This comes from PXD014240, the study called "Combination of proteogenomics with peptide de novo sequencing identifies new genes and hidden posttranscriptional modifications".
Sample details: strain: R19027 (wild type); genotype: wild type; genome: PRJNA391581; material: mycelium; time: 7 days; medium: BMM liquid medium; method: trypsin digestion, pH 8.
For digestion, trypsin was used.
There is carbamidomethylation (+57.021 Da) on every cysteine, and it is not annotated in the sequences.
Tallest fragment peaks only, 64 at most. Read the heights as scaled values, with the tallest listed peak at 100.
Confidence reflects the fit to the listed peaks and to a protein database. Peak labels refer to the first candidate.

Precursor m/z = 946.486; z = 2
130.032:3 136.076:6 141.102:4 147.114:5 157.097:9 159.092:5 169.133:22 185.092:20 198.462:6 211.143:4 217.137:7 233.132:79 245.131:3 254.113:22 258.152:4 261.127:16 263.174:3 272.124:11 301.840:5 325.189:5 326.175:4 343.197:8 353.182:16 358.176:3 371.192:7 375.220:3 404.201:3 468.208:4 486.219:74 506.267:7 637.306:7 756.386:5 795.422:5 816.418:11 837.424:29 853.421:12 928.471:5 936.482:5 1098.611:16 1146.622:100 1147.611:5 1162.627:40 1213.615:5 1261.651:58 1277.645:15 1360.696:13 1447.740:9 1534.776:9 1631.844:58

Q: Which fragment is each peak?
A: 1146.62 is y10 | 233.13 is a2 | 486.22 is int PSSVD | 1261.65 is y11 | 1631.84 is y15 | 837.42 is y7 | 254.11 is int PSS-H2O | 185.09 is int PS | 261.13 is b2 | 1360.70 is y12 | 816.42 is y15++ | 272.12 is int PSS | 1447.74 is y13 | 157.10 is int PS-CO | 1534.78 is y14 | 637.31 is y5 | 371.19 is int PSSV | 217.14 is int LM-CO | 506.27 is y4 | 936.48 is y8 | 147.11 is y1 | 211.14 is int LP | 358.18 is b3 | 375.22 is y3 | 245.13 is int LM

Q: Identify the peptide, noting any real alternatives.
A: M[Oxidation]LPSSVDPLVSLMMVEK
Confidence in the match: almost certain, 99%

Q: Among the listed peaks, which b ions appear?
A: b2 and b3.

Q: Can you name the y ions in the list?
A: y1, y3, y4, y5, y7, y8, y10, y11, y12, y13, y14 and y15.

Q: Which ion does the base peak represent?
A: Peak m/z 1146.622 -> y10: the last 10 residues (PLVSLMMVEK), charge 1+.